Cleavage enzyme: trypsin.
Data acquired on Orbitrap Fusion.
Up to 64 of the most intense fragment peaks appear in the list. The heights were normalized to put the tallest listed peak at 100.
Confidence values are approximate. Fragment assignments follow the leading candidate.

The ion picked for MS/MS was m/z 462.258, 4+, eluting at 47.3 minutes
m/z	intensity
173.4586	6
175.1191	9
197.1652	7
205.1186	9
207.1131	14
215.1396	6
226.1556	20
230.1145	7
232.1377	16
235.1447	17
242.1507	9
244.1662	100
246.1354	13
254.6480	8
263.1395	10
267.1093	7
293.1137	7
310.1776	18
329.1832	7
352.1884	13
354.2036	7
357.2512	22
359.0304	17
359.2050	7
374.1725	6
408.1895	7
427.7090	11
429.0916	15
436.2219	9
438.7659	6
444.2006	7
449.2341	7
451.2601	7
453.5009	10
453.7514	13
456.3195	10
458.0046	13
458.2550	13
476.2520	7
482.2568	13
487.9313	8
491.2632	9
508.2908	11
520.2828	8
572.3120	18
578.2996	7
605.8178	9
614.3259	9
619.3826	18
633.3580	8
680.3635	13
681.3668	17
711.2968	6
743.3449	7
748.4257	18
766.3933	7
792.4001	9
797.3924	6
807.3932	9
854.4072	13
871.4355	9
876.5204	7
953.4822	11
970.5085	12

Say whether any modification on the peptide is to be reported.
No, there is none to report.

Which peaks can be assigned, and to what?
y2 +PK = 244.17; y3 +L = 357.25; y4 +V = 456.32; y5 +Y = 619.38; y6 +E = 748.43; y7 +K = 876.52; y7++ = 438.77; b4 = 508.29; b4++ = 254.65; b7 +SFE = 871.44; b7++ = 436.22; b8 +V = 970.51; b10++ +KE = 614.33; y2-H2O = 226.16; b3-NH3 = 354.20; b4-NH3 = 491.26; b4-NH3++ = 246.14; b5-NH3 = 578.30; b7-NH3 = 854.41; b7-NH3++ = 427.71; b8-NH3 = 953.48; b10-NH3++ = 605.82; prec-NH3++++ = 458.00; int(YV-CO) = 235.14; int(YV) = 263.14; int(EH) = 267.11; int(EY) = 293.11; int(VKEY) = 520.28; prec-NH3++++ iso1 = 458.26

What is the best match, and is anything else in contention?
KIEHSFEVKEYVLPK (0.99)

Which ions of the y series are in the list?
y2, y3, y4, y5, y6 and y7.

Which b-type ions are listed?
b4, b7, b8 and b10.